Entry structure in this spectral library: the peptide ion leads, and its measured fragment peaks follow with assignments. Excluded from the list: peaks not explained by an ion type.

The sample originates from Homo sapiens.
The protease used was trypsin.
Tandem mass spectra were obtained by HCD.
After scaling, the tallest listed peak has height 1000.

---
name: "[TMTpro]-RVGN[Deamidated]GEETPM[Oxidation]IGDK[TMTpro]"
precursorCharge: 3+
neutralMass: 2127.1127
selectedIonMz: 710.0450
Mz: [305.21, 366.72, 451.32, 458.77, 490.77, 524.27, 565.79, 566.34, 574.80, 623.32, 623.37, 688.71, 696.84, 732.43, 736.45, 916.54, 918.49, 980.54, 1047.53, 1120.59, 1130.57, 1148.58, 1332.69, 1396.69]
ab: [453, 1000, 706, 109, 171, 203, 130, 175, 195, 127, 740, 601, 188, 703, 344, 222, 120, 128, 168, 174, 114, 258, 212, 138]
annotation: ["cleaved tag", "b4²⁺", "y1", "y6-CH4SO²⁺", "y6²⁺", "b7²⁺", "b8-H2O²⁺", "y2", "b8²⁺", "b9²⁺", "y3", "precursor-CH4SO³⁺", "b10²⁺", "b4", "y4", "y6-CH4SO", "b6", "y6", "b7", "a8", "b8-H2O", "b8", "y10-CH4SO", "y10"]
Confidence: 0.98

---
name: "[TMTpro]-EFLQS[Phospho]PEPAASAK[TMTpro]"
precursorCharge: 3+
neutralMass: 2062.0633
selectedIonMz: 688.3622
Mz: [120.08, 141.10, 159.08, 169.10, 199.11, 227.10, 240.13, 305.21, 324.15, 327.17, 394.10, 406.26, 424.76, 434.26, 451.32, 522.36, 553.33, 581.32, 609.39, 666.41, 680.42, 694.41, 751.46, 822.47, 848.51, 891.49, 988.54, 1117.58, 1215.56]
ab: [284, 724, 81, 733, 163, 248, 308, 274, 69, 117, 63, 127, 379, 633, 824, 547, 165, 970, 996, 235, 917, 1000, 367, 530, 625, 674, 95, 370, 183]
annotation: ["immonium F", "internal PA-CO", "internal AS", "internal PA", "internal PE-CO", "internal PE", "internal PAA", "cleaved tag", "internal PEP", "internal PAAS", "internal S[Phospho]PE", "a1", "y6²⁺", "b1", "y1", "y2", "a2", "b2", "y3", "a3", "y4", "b3", "y5", "b4", "y6", "b5-H3PO4", "b6-H3PO4", "b7-H3PO4", "b7"]
Confidence: 0.99